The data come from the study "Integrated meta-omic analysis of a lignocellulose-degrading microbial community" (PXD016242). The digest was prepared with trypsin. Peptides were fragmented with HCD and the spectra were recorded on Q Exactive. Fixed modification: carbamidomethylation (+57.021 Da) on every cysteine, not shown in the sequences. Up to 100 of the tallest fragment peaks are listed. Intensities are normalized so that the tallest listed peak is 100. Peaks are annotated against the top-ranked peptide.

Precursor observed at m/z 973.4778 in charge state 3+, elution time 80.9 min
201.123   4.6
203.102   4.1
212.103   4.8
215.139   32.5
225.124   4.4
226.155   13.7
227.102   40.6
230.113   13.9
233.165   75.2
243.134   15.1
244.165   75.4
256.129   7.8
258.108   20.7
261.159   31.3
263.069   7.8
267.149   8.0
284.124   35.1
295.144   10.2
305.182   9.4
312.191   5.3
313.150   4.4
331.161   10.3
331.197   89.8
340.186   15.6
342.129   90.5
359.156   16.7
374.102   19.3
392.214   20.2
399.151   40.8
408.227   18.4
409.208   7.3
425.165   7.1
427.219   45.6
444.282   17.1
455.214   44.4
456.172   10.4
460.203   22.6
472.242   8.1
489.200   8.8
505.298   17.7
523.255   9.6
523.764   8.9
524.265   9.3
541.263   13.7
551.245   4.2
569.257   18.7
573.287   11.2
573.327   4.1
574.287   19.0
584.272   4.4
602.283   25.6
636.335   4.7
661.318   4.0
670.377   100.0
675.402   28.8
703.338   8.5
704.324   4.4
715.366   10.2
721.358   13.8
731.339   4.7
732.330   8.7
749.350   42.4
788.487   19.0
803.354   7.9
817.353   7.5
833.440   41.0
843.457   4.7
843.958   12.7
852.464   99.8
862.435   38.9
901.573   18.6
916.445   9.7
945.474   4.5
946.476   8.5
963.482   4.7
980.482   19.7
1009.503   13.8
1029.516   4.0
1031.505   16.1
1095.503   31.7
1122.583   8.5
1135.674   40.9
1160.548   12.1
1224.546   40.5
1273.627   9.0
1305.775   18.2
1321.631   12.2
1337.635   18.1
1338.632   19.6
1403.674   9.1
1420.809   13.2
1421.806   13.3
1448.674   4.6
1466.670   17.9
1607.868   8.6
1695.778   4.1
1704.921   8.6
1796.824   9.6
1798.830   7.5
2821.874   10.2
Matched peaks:
y6	670.377
PED internal	342.129
y3	331.197
y2	244.165
a2	233.165
PELS internal	427.219
LPED internal	455.214
PEDIFF internal	749.350
y7	833.440
y10	1224.546
b7	862.435
y9	1095.503
b2	261.159
b5	602.283
TTQE internal	460.203
y8	980.482
y11 isotope	1338.632
a5	574.287
IFF internal	408.227
y11	1337.635
y12	1466.670
y4	444.282
TQE internal	359.156
y9-CH4SO	1031.505
LPE internal	340.186
b8	1009.503
y2-H2O	226.155
y10-CH4SO	1160.548
TTQ internal	331.161
b6	715.366
DIFF internal	523.255
y15	1796.824
y11-CH4SO	1273.627
b9	1122.583
TQEL internal	472.242
y12-H2O	1448.674
b5-H2O	584.272
TTQ-H2O internal	313.150
y5	573.327
y14	1695.778
Match: FLPEDIFFITTQELEDM[Oxidation]YPELSPK
Reliability: very high
Competing matches: none close
Molecular formula: C136H200N26O43S; Error: +4.5 ppm; Matched intensity: 57%; Protein's organism: Acetivibrio thermocellus; Neutral mass: 2917.412 Da